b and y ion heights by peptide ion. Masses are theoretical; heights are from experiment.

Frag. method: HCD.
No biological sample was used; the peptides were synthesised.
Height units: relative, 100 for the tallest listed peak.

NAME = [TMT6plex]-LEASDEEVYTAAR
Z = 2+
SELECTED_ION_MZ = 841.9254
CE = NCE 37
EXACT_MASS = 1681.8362
mass	intensity	Annotation
175.119	76.07	y1
246.156	8.70	y2
317.193	10.87	y3
343.254	54.35	b1
418.241	13.05	y4
472.297	63.04	b2
543.334	26.10	b3
581.304	13.05	y5
630.366	15.22	b4
680.373	34.79	y6
745.393	60.89	b5
809.415	21.74	y7
874.436	43.48	b6
938.458	69.58	y8
1003.478	100.00	b7
1053.485	10.87	y9
1102.547	41.31	b8
1140.517	17.40	y10
1211.554	36.96	y11
1265.610	10.87	b9
1340.596	30.44	y12
1366.658	4.35	b10
1437.695	4.35	b11
1508.732	17.40	b12

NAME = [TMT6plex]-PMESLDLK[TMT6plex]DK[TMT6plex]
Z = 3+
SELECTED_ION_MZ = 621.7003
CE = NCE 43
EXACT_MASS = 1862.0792
mass	intensity	Annotation
327.223	2.00	b1
376.276	100.00	y1
424.784	5.00	y3²⁺
458.263	16.00	b2
481.326	68.99	y4²⁺
491.303	24.00	y2
538.839	6.00	y5²⁺
587.306	24.00	b3
595.381	3.00	y6²⁺
638.897	10.00	y7²⁺
674.338	15.00	b4
686.899	3.00	b8²⁺
703.419	6.00	y8²⁺
744.413	13.00	b9²⁺
768.939	7.00	y9²⁺
787.422	6.00	b5
848.561	6.00	y3
902.449	37.01	b6
961.645	6.00	y4
1015.533	5.00	b7
1076.672	4.00	y5
1189.756	2.00	y6
1276.788	3.00	y7
1405.830	2.00	y8

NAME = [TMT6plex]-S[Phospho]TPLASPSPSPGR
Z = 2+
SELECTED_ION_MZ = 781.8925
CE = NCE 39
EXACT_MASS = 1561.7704
mass	intensity	Annotation
175.119	96.00	y1
232.140	3.00	y2
329.193	58.01	y3
349.185	3.00	y7²⁺
397.169	50.98	b1
416.225	6.00	y4
498.216	8.00	b2
513.278	49.00	y5
600.310	9.00	y6
697.363	75.00	y7
708.353	9.00	b4
779.390	9.00	b5
784.395	48.00	y8
855.432	34.01	y9
968.516	9.00	y10
1065.569	100.00	y11
1166.616	23.00	y12

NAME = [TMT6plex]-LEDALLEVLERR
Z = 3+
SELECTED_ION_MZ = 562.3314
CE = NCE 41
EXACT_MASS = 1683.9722
mass	intensity	Annotation
166.114	56.01	y2²⁺
175.119	73.00	y1
287.177	7.00	y4²⁺
331.220	14.00	y2
336.711	37.01	y5²⁺
343.254	10.00	b1
401.233	9.00	y6²⁺
457.775	11.00	y7²⁺
460.263	7.00	y3
472.297	10.00	b2
549.835	39.99	y9²⁺
573.347	14.00	y4
587.324	98.00	b3
607.349	8.00	y10²⁺
658.361	100.00	b4
671.870	12.00	y11²⁺
755.938	10.00	b11²⁺
771.445	77.98	b5
801.458	10.00	y6
884.529	16.00	b6
914.542	7.00	y7
1013.572	21.00	b7
1112.640	6.00	b8

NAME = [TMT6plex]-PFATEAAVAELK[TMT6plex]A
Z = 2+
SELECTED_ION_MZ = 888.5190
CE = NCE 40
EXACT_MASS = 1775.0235
mass	intensity	Annotation
327.223	7.00	b1
447.313	64.01	y2
474.291	87.99	b2
545.328	68.02	b3
560.397	54.98	y3
646.376	41.99	b4
689.440	32.01	y4
760.477	42.99	y5
775.419	81.98	b5
843.995	9.00	b12²⁺
846.456	83.98	b6
859.545	23.00	y6
917.493	100.00	b7
930.582	20.00	y7
1001.619	16.00	y8
1016.561	50.98	b8
1087.599	26.00	b9
1130.662	9.00	y9
1216.641	26.00	b10
1231.710	10.00	y10
1302.747	6.00	y11
1329.725	7.00	b11

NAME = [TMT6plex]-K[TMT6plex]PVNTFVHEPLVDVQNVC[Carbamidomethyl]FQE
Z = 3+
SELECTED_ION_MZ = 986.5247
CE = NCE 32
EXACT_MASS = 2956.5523
mass	intensity	Annotation
148.060	2.00	y1
276.119	21.00	y2
294.218	2.00	b1²⁺
423.187	16.00	y3
449.300	2.00	b4²⁺
499.824	3.00	b5²⁺
573.358	11.00	b6²⁺
583.218	18.01	y4
587.428	25.00	b1
622.892	24.00	b7²⁺
682.286	2.00	y5
691.421	32.01	b8²⁺
755.943	100.00	b9²⁺
796.329	1.00	y6
804.469	13.00	b10²⁺
861.011	25.00	b11²⁺
897.592	2.00	b4
910.545	27.00	b12²⁺
968.059	54.98	b13²⁺
998.640	2.00	b5
1017.593	32.01	b14²⁺
1081.622	32.01	b15²⁺
1138.644	43.99	b16²⁺
1145.708	5.00	b6
1188.178	30.00	b17²⁺
1244.777	14.00	b7
1268.193	7.00	b18²⁺
1341.728	3.00	b19²⁺
1381.836	5.00	b8
1510.878	11.00	b9

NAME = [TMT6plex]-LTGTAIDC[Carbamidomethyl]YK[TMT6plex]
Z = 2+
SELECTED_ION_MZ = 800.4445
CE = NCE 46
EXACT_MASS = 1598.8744
mass	intensity	Annotation
343.254	100.00	b1
376.276	54.98	y1
444.302	54.00	b2
501.323	43.99	b3
539.339	20.00	y2
602.371	66.02	b4
673.408	33.01	b5
699.370	28.00	y3
786.492	7.00	b6
814.397	9.00	y4
901.519	13.00	b7
927.481	4.00	y5

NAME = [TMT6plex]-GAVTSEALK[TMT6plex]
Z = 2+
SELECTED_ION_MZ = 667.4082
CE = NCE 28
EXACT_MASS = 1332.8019
mass	intensity	Annotation
287.192	25.00	b1
358.229	60.01	b2
376.276	100.00	y1
457.297	85.99	b3
489.360	27.00	y2
558.345	38.99	b4
560.397	62.99	y3
645.377	42.99	b5
689.440	18.01	y4
774.419	39.99	b6
776.472	27.00	y5
845.457	24.00	b7
877.519	49.00	y6
958.541	30.00	b8
976.588	25.00	y7
1047.625	9.00	y8

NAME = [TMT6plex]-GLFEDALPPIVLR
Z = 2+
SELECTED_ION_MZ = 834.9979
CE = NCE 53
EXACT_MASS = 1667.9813
mass	intensity	Annotation
175.119	54.00	y1
287.192	75.98	b1
288.203	13.00	y2
387.271	5.00	y3
400.276	45.00	b2
500.355	2.00	y4
547.344	24.00	b3
597.408	5.00	y5
676.387	17.00	b4
694.461	11.00	y6
791.414	100.00	b5
862.451	24.00	b6
878.582	5.00	y8
975.535	5.00	b7

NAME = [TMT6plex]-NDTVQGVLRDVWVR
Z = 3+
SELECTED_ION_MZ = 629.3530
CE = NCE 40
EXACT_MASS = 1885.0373
mass	intensity	Annotation
175.119	100.00	y1
274.187	6.00	y2
344.213	10.00	b1
459.240	41.99	b2
460.267	11.00	y3
521.811	2.00	y8²⁺
550.322	4.00	y9²⁺
559.335	50.00	y4
560.288	47.00	b3
606.849	7.00	b9²⁺
614.352	6.00	y10²⁺
659.356	30.00	b4
663.886	4.00	y11²⁺
664.362	66.02	b10²⁺
674.362	21.00	y5
713.896	20.00	b11²⁺
714.410	46.00	y12²⁺
771.923	5.00	y13²⁺
787.415	15.00	b5
806.936	21.00	b12²⁺
844.436	28.00	b6
856.470	10.00	b13²⁺
943.505	12.00	b7
1056.589	3.00	b8
1099.637	6.00	y9
1212.690	3.00	b9
1227.696	2.00	y10